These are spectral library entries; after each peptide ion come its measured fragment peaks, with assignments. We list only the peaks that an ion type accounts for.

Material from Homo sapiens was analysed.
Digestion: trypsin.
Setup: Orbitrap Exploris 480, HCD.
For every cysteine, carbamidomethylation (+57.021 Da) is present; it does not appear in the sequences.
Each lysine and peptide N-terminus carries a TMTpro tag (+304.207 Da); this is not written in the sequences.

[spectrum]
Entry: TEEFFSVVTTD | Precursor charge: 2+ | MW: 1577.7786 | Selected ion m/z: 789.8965
120.081 (100) [imm F]
217.082 (5) [y2-18]
235.092 (12) [y2]
305.214 (16) [cleaved tag]
406.262 (8) [b1]
535.305 (10) [b2]
664.348 (48) [b3]
783.420 (5) [a4]
811.416 (45) [b4]
958.485 (14) [b5]
1027.506 (33) [b6-18]
1045.516 (17) [b6]
1126.573 (4) [b7-18]
Confidence in the match: 99%